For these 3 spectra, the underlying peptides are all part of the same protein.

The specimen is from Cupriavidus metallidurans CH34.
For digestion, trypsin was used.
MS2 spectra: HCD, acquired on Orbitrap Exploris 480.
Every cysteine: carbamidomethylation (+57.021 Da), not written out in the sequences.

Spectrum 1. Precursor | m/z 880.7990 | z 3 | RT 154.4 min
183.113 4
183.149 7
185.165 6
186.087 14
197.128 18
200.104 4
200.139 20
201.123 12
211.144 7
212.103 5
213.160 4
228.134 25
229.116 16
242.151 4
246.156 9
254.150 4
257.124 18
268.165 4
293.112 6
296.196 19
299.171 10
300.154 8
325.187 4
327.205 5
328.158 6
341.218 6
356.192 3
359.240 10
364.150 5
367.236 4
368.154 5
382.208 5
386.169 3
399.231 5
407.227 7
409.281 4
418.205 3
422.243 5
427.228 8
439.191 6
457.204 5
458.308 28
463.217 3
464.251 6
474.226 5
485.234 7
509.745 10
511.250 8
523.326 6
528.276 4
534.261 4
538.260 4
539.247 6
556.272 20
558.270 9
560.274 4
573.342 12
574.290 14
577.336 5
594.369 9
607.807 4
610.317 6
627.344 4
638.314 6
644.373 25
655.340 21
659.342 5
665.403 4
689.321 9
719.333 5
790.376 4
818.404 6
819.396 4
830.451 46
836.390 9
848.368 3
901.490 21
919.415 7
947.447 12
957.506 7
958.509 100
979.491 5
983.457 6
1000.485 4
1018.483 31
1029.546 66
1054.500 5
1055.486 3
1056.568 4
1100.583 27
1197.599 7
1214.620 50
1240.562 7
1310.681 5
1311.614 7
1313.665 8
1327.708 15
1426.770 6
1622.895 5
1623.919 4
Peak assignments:
246.16	y2 +AR
359.24	y3 +I
458.31	y4 +V
644.37	y6 +AD
830.45	y7 +W
901.49	y8 +A
958.51	y9 +G
1029.55	y10 +A
1100.58	y11 +A
1327.71	y13 +LN
1622.90	y16 +PVV
229.12	b2 +VE
300.15	b3 +A
485.23	b5 +GQ
556.27	b6 +A
655.34	b7 +V
818.40	b8 +Y
947.45	b9 +E
1018.48	b10 +A
1313.67	b13 +PVV
627.34	y6-NH3
1310.68	y13-NH3
538.26	b6-H2O
539.25	b6-NH3
638.31	b7-NH3
201.12	a2
528.28	a6
185.17	internal VL-CO
186.09	internal GQ
197.13	internal PV
200.10	internal QA
200.14	internal LN-CO
213.16	internal VL
228.13	internal LN
257.12	internal AGQ
268.17	internal APV
293.11	internal YE
296.20	internal PVV
299.17	internal QAV
327.21	internal VLN
328.16	internal AGQA
356.19	internal GQAV
364.15	internal YEA
367.24	internal APVV
386.17	internal EAGQ
409.28	internal PVVL
463.22	internal AVYE
523.33	internal PVVLN
Top hit: VEAGQAVYEAPVVLNAAGAWADVIAR
Probability: 0.99

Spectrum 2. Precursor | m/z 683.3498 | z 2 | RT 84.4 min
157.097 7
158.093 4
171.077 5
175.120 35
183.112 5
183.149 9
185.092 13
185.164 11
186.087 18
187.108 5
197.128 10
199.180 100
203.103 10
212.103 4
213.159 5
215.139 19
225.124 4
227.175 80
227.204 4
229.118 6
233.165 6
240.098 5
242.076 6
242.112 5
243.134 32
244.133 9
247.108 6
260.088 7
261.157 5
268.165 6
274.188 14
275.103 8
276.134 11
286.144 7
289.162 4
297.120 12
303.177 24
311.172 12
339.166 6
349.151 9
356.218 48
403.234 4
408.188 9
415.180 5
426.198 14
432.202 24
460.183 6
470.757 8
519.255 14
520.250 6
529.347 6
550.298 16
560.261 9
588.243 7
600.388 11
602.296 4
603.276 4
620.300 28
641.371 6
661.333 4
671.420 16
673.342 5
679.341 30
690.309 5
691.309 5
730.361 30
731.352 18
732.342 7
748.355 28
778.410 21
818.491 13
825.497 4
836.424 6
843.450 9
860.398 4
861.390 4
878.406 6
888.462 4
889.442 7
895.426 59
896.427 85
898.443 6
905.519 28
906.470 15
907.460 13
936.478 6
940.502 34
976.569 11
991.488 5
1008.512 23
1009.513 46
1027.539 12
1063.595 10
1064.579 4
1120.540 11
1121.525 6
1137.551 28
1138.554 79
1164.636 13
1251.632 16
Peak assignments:
175.12	y1 +R
432.20	y3 +PC
560.26	y4 +Q
673.34	y5 +L
730.36	y6 +G
843.45	y7 +L
940.50	y8 +P
470.76	y8++
1027.54	y9 +S
240.10	b3 +[Gln->pyro-Glu]-QAG
339.17	b4 +V
426.20	b5 +S
158.09	y1-NH3
415.18	y3-NH3
408.19	b5-H2O
212.10	a3
311.17	a4
Top hit: [Gln->pyro-Glu]-QAGVSPLGLQPCR
Probability: 0.99
Further peaks fit a co-eluting peptide: TTTSASFAAGLALR (2+), giving b2 203.10, y5 529.35, y7 671.42, y8 818.49, y9 905.52, y11 1063.60, y12 1164.64

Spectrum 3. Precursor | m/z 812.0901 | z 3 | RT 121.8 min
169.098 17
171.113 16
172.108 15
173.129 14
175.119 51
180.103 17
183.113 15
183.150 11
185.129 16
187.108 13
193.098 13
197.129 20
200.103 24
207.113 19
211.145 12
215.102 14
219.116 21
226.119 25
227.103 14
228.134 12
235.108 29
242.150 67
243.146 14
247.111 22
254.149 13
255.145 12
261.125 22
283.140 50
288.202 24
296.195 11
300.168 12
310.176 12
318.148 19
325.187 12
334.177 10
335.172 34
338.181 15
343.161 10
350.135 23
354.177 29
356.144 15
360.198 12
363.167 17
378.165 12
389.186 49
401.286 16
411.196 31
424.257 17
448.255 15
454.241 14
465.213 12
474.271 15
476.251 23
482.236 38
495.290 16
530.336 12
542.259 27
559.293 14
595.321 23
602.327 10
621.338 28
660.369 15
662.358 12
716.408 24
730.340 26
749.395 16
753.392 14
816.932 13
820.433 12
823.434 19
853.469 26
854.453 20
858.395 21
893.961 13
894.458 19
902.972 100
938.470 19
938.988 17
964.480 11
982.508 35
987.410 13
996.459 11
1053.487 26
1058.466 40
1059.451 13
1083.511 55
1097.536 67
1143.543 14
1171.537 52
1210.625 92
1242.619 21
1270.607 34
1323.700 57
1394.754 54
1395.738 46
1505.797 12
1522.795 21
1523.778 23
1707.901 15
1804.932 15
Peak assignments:
175.12	y1 +R
288.20	y2 +L
401.29	y3 +I
530.34	y4 +E
716.41	y5 +W
853.47	y6 +H
982.51	y7 +E
1097.54	y8 +D
1210.63	y9 +L
1323.70	y10 +L
662.36	y10++
1394.75	y11 +A
1522.80	y12 +Q
1707.90	y14 +GQ
854.45	y14++
1804.93	y15 +P
902.97	y15++
242.15	b3 +GAL
389.19	b4 +M[Oxidation]
559.29	b6 +VA
1505.80	y12-NH3
753.39	y12-NH3++
816.93	y13-H2O++
893.96	y15-H2O++
325.19	b4-CH4SO
424.26	b5-CH4SO
495.29	b6-CH4SO
894.46	b10-H2O
226.12	internal APG
283.14	internal PGQ
318.15	internal M[Oxidation]VA
354.18	internal APGQ
360.20	internal LM[Oxidation]V
411.20	internal PGQQ
482.24	internal PGQQA
595.32	internal PGQQAL
Top hit: GALM[Oxidation]VAAPGQQALLDEHWEILR
Probability: 0.99
Further peaks fit a co-eluting peptide: AYDVSFSLGDGLRPGCIADSNDDAQFGELR (4+), giving b2 235.11, b3 350.14, y4 474.27, y5 621.34, y6 749.40, y7 820.43

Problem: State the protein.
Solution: FAD dependent oxidoreductase (Rmet_5086, Q1LD31).

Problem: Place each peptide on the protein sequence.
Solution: GALMVAAPGQQALLDEHWEILR (92-113), VEAGQAVYEAPVVLNAAGAWADVIAR (189-214), QAGVSPLGLQPCR (215-227).

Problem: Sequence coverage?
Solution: Sequence coverage: 61/385 residues, 16%.